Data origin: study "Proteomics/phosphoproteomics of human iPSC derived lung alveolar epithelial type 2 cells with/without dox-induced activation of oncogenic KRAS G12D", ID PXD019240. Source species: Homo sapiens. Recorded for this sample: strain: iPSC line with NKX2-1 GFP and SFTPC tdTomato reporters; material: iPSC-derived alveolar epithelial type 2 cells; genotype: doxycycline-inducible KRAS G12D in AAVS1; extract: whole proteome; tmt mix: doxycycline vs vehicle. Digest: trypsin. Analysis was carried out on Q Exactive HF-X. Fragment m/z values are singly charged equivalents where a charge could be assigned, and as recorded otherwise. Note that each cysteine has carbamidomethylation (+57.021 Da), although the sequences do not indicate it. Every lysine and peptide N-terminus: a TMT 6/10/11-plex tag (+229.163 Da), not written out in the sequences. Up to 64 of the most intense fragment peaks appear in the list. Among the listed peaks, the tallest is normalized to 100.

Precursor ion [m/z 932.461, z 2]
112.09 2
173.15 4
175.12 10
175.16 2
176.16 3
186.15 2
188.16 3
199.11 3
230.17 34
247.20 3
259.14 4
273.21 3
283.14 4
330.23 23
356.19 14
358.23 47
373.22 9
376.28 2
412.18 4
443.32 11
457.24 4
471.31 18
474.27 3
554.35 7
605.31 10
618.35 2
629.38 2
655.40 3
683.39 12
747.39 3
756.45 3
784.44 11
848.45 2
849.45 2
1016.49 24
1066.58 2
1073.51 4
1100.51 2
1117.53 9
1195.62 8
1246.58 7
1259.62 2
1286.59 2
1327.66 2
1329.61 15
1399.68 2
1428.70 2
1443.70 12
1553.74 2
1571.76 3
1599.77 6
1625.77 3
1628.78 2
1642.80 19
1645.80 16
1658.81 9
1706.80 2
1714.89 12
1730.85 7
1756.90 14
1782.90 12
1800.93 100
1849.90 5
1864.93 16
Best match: QLM[Oxidation]ETPANEMTPTR, secure
Modifications: oxidation on M3; Calculated monoisotopic mass: 1862.9069 Da; Explained intensity: 51%; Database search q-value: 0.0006; From protein: Cytosol aminopeptidase (LAP3, P28838); Protein positions: 201-214; Neutral mass: 1862.907 Da; Stretches of unproven order: P6-E9, P12-T13
Ions assigned: immonium R-NH3 at 112.09, y1 at 175.12, whole tag at 230.17, y2-NH3 at 259.14, internal PAN at 283.14, a1 at 330.23, y3-NH3 at 356.19, b1 at 358.23, y3 at 373.22, internal PANE at 412.18, a2 at 443.32, y4-NH3 at 457.24, b2 at 471.31, y4 at 474.27, b3-CH4SO at 554.35, y5 at 605.31, b3 at 618.35, b4-CH4SO at 683.39, b4 at 747.39, b5-CH4SO at 784.44, b5 at 848.45, y9 at 1016.49, b8-CH4SO at 1066.58, y10-NH3 at 1100.51, y10 at 1117.53, b9-CH4SO at 1195.62, y11 at 1246.58, b9 at 1259.62, y12-CH4SO at 1329.61